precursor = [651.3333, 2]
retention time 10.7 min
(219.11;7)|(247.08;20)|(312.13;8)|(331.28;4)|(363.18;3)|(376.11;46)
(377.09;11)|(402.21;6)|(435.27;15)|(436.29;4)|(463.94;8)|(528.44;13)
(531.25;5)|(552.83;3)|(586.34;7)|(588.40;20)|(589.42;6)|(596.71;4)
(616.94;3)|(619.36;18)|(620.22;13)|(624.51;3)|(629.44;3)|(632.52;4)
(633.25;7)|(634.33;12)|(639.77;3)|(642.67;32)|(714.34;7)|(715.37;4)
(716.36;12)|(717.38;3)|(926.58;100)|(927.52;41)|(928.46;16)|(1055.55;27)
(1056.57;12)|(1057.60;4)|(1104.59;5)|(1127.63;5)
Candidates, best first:
#1 M(+15.99)VEPIQGEAGVR | firm
Modified residues: oxidation on M1 | Formula: C54H92N16O19S | Calculated mass: 1300.6445 Da | Share of listed intensity explained: 76% | Cleavages seen: 8 of 11 | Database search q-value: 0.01 | Cleavage: one end was not made by the enzyme
Fragment matches: y3 +GVR at 331.28; y4 +A at 402.21; y5 +E at 531.25; y6 +G at 588.40; y7 +Q at 716.36; y9 +PI at 926.58; y9++ at 463.94; y10 +E at 1055.55; y10++ at 528.44; b2 +M(+15.99)V at 247.08; b3 +E at 376.11; b5 +PI at 586.34; b6 +Q at 714.34; b11 at 1127.63; a2 at 219.11; prec-H2O++ at 642.67; b3 13C at 377.09; y6 13C at 589.42; b6 13C at 715.37; y7 13C at 717.38; y9 13C at 927.52; y10 13C at 1056.57

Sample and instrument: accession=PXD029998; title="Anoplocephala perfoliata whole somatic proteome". Sample conditions: organism: Anoplocephala perfoliata; material: whole adult worms, somatic protein; extract: soluble cytosolic protein (100,000 g supernatant). The digest was prepared with trypsin. Spectrometer: Orbitrap Fusion. MS2 resolution: low (0.5 m/z tolerance).